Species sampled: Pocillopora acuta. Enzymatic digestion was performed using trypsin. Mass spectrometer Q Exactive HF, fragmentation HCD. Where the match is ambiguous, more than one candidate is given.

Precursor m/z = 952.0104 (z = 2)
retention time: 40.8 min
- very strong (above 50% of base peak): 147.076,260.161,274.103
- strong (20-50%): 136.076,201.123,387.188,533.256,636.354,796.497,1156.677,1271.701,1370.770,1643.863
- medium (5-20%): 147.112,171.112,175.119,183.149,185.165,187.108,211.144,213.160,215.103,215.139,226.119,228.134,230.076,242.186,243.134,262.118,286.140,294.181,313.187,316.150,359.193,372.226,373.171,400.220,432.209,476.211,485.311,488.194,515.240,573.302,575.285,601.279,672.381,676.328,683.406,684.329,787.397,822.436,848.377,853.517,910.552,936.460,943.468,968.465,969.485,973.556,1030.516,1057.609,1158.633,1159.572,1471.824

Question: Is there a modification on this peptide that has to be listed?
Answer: No, none to report.

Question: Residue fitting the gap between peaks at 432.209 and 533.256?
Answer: Difference 101.047, in line with threonine (T) (residue mass 101.048).

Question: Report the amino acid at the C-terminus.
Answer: Q = glutamine.

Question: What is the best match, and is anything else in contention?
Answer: IKVGSPTIGGFVDVTGDLQ, confident

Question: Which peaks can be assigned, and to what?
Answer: [(147.076, "y1+"), (260.161, "y2+"), (274.103, "internal-TGD"), (1271.701, "b13+"), (796.497, "b8+"), (1643.863, "b17+"), (636.354, "b13++"), (1156.677, "b12+"), (533.256, "y5+"), (1370.770, "b14+"), (387.188, "internal-TGDL"), (201.123, "internal-VT"), (1057.609, "b11+"), (242.186, "b2+"), (485.311, "b5+"), (243.134, "y2-NH3+"), (822.436, "b17++"), (372.226, "internal-KVGS"), (683.406, "b7+"), (373.171, "internal-DVTG"), (853.517, "b9+"), (228.134, "internal-IGG"), (1471.824, "b15+"), (187.108, "internal-VD-CO"), (515.240, "y5-H2O+"), (171.112, "internal-IG"), (316.150, "internal-DVT"), (432.209, "y4+"), (573.302, "internal-PTIGGF"), (215.103, "internal-VD"), (215.139, "internal-TI"), (262.118, "internal-GGF"), (286.140, "internal-SPT")]

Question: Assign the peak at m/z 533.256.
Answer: m/z 533.256 is due to y5+, that is, the last 5 residues (TGDLQ), charge 1+.

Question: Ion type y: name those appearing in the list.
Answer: y1, y2, y4 and y5.

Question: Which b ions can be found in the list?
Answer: b2, b5, b7, b8, b9, b11, b12, b13, b14, b15 and b17.